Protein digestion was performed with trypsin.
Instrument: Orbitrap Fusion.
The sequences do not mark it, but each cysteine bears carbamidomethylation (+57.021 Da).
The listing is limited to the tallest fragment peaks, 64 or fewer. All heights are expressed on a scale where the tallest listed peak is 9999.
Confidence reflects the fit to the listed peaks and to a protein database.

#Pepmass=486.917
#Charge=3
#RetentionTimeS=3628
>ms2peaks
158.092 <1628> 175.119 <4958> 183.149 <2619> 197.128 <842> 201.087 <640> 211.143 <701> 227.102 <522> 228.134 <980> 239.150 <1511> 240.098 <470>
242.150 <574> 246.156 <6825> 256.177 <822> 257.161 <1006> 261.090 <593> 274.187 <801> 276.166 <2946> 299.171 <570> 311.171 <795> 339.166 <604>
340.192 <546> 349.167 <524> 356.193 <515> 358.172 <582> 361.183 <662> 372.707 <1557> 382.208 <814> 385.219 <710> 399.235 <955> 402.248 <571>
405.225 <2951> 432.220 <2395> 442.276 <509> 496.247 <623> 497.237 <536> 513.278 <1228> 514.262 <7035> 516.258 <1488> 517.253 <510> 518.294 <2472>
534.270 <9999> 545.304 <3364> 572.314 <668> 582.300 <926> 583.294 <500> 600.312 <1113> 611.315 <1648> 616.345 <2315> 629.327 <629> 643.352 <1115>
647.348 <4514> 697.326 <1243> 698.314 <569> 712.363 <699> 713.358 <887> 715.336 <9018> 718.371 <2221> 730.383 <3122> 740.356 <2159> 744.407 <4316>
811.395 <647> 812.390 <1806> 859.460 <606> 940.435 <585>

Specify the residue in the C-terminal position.
Arginine (R).

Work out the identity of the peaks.
y1-NH3: 158.092
y1: 175.119
int(PI-CO): 183.149
int(PI): 211.143
b2-NH3: 239.150
b2: 256.177
y2-NH3: 257.161
int(EM): 261.090
y2: 274.187
b6-H2O^2: 349.167
b6^2: 358.172
y6^2: 372.707
b3: 385.219
y3: 405.225
b4-NH3: 496.247
b4: 513.278
y4-H2O: 516.258
y4: 534.270
a5: 572.314
b5-H2O: 582.300
b5: 600.312
y5: 647.348
b6-H2O: 697.326
b6-NH3: 698.314
b6: 715.336
y6: 744.407
b7: 812.390

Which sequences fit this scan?
VREQSDPIEMVR, very high